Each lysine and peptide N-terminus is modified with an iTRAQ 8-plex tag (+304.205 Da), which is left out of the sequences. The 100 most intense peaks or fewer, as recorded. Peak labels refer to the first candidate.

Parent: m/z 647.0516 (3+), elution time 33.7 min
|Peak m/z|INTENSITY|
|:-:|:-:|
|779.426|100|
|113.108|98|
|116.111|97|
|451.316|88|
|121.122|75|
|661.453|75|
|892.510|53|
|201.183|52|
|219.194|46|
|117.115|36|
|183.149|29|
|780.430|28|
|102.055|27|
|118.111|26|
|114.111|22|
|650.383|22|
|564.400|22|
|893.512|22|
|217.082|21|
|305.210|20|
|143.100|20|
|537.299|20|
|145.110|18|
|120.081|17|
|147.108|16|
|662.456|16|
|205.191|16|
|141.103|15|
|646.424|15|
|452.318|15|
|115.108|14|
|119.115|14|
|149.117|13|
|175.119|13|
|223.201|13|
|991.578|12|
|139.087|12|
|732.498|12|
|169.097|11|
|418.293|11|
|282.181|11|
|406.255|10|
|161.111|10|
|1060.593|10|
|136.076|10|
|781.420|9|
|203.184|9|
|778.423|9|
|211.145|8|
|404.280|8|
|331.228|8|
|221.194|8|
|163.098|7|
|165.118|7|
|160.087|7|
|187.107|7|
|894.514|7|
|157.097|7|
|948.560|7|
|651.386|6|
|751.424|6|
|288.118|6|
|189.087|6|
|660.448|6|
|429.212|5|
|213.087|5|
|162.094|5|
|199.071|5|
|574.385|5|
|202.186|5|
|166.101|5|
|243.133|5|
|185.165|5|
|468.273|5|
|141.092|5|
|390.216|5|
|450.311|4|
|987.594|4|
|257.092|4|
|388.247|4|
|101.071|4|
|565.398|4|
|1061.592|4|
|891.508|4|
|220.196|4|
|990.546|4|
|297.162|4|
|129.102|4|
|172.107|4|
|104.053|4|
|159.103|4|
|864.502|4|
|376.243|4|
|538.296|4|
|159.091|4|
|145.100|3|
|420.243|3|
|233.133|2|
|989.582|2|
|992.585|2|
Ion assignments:
imm. E: 102.055
imm. M: 104.053
tag reporter: 113.108
tag reporter: 114.111
tag reporter: 115.108
tag reporter: 116.111
tag reporter: 117.115
tag reporter: 118.111
tag reporter: 119.115
tag reporter: 121.122
int AP-CO: 141.103
int AP: 169.097
int PI-CO: 183.149
int VS: 187.107
int SE-CO: 189.087
int SE-H2O: 199.071
int PI: 211.145
int SE: 217.082
int LE: 243.133
int API: 282.181
int SEA: 288.118
cleaved tag: 305.210
y3 2+: 331.228
b1: 406.255
y1: 451.316
y1 M+1: 452.318
b2: 537.299
y2: 564.400
y2 M+1: 565.398
b3: 650.383
b3 M+1: 651.386
y3: 661.453
y3 M+1: 662.456
y4: 732.498
b4: 779.426
b4 M+1: 780.430
b5: 892.510
b5 M+1: 893.512
b5 M+2: 894.514
y6: 948.560
b6: 991.578
b6 M+1: 992.585
b7-H2O: 1060.593
b7-H2O M+1: 1061.592
Suggested sequence: TMLELVSEAPIK
P(correct): 99%
Molecular formula: C73[13C]14H151N19[15N]2O25S
Theoretical neutral mass: 1938.1321 Da
Share of listed intensity explained: 69%
Bond coverage: 10 of 11
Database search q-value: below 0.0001
Precursor neutral mass: 1938.133 Da
Order taken from the database: S7-E8

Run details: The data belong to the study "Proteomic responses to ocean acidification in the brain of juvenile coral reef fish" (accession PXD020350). This one is from Acanthochromis polyacanthus. Sample conditions: material: whole brain; time: juvenile, 5 weeks old; extract: protein, tryptic peptides, SCX fractionated; mixed channels: control and elevated CO2 (short-term, long-term, inter-generational) for sensitive and tolerant parental phenotypes. The enzyme used for digestion was trypsin. Tandem mass spectra were obtained on Q Exactive HF.